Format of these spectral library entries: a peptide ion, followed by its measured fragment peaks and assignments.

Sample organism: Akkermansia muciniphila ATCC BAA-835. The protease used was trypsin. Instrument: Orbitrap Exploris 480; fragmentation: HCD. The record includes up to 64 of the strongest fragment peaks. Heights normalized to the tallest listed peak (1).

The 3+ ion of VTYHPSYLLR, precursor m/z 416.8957
110.071	0.395 [Imm-H]
120.081	0.025
128.107	0.052
129.102	0.085
136.076	0.043 [Imm-Y]
138.067	0.020
141.102	0.057
157.097	0.022 [internal-PS-28]
166.061	0.038
169.097	0.032
169.134	0.053
173.128	0.073 [a2]
175.119	0.099 [y1]
185.092	0.019 [internal-PS]
196.145	0.041
197.128	0.074
199.180	0.143 [internal-LL-28]
201.124	0.033 [b2]
205.119	0.021
214.155	0.061
227.175	0.039 [internal-LL]
235.119	0.029 [internal-HP]
237.123	0.074
272.172	0.050
273.135	0.060 [internal-YH-28]
284.102	0.056
288.204	0.031 [y2]
301.129	0.159 [internal-YH]
303.180	0.151
303.681	0.199
334.187	0.021
336.188	0.024 [a3]
340.139	0.026
348.156	0.016 [internal-PSY]
360.224	0.016
374.722	0.063 [y6^2+]
384.167	0.066 [internal-TYH-18]
401.289	0.022 [y3]
402.177	0.198 [internal-TYH]
408.230	0.017
409.230	0.080
419.232	0.065
419.734	0.110
425.263	0.036
434.246	0.103 [y7-18^2+]
443.251	0.188 [y7^2+]
455.251	0.022
461.241	0.022 [internal-PSYL]
508.301	0.028
564.350	0.040 [y4]
575.307	0.074 [y9^2+]
605.352	0.231
606.354	0.303
625.375	0.027
651.382	0.089 [y5]
675.388	0.018
676.391	0.037
730.426	0.035 [y6-18]
740.406	0.028
741.409	0.030
748.435	1.000 [y6]
837.459	0.049
838.461	0.080
885.495	0.088 [y7]
Confidence: confident

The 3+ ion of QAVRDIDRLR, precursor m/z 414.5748
101.071	0.064 [a1]
110.071	0.076
112.087	0.058 [Imm-R-17]
115.086	0.033
129.102	0.529
136.076	0.036
147.113	0.031
155.082	0.050
158.092	0.049 [y1-17]
173.128	0.047
175.119	0.266 [y1]
183.149	0.088
222.655	0.301 [y3^2+]
228.171	0.035
239.114	0.034
254.151	0.031
288.203	0.080 [y2]
303.177	0.048
314.691	0.062
328.198	0.030 [y5-17^2+]
336.711	0.771 [y5^2+]
357.217	0.030
388.559	0.045
389.214	0.031
394.225	0.108 [y6^2+]
394.892	0.067
397.219	0.052
401.286	0.035
402.565	0.039
402.895	0.404
405.755	0.033
406.255	0.218
408.570	0.567 [prec-18^3+]
408.900	1.000 [prec-17^3+]
416.260	0.032
427.278	0.052 [y3-17]
438.246	0.034 [b4-17]
455.254	0.049
463.762	0.206 [y7-17^2+]
472.326	0.144
477.758	0.092 [b8^2+]
498.320	0.056
499.305	0.035
500.787	0.033
513.298	0.179 [y8-17^2+]
513.793	0.059
521.810	0.034 [y8^2+]
534.297	0.036 [b9^2+]
542.303	0.150 [y4-17]
548.814	0.141 [y9-17^2+]
552.286	0.058 [b5-18]
553.272	0.153 [b5-17]
557.329	0.052 [y9^2+]
564.822	0.032
570.299	0.297 [b5]
583.349	0.057
601.366	0.804
604.331	0.097
612.848	0.054
628.375	0.045
700.435	0.633
710.418	0.054
781.381	0.038 [b7-17]
798.412	0.087 [b7]
Confidence: confident

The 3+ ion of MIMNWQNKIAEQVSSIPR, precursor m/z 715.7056
101.071	0.127 [Imm-Q]
102.055	0.075 [Imm-E]
104.053	0.327 [Imm-M]
110.071	0.102
120.081	0.087
129.102	0.365
159.092	0.105 [Imm-W]
172.116	0.177
173.130	0.063
175.119	0.072 [y1]
201.088	0.054 [internal-AE]
217.137	1.000 [a2]
226.119	0.082
227.101	0.069
229.119	0.053
243.146	0.061 [internal-NK]
245.132	0.420 [b2]
246.091	0.100 [internal-MN]
255.145	0.095 [y2-17]
272.172	0.228 [y2]
345.213	0.157
384.723	0.060 [y7-18^2+]
385.265	0.053
429.189	0.053 [internal-NWQ]
432.168	0.057 [internal-MNW]
472.289	0.183 [y4]
559.320	0.852 [y5]
658.390	0.414 [y6]
671.381	0.070 [y12^2+]
726.408	0.059 [y13-18^2+]
726.896	0.102 [y13-17^2+]
735.410	0.062 [y13^2+]
736.407	0.063
760.398	0.051
762.388	0.068
769.424	0.071 [y7-17]
786.450	0.289 [y7]
786.927	0.117
821.350	0.058
828.447	0.167 [y14^2+]
829.495	0.061
842.444	0.077
851.448	0.195
876.957	0.062 [y15-17^2+]
885.470	0.190 [y15^2+]
898.438	0.063
900.985	0.083
904.899	0.057
913.445	0.088
915.485	0.332 [y8]
928.594	0.073
931.456	0.089
942.473	0.102 [y16-17^2+]
950.990	0.298 [y16^2+]
969.502	0.067 [y9-17]
986.525	0.566 [y9]
1044.477	0.052
1046.490	0.053 [b8]
1099.611	0.227 [y10]
1115.526	0.051
1159.588	0.057 [b9]
1227.716	0.102 [y11]
1228.688	0.058
1341.742	0.093 [y12]
Confidence: confident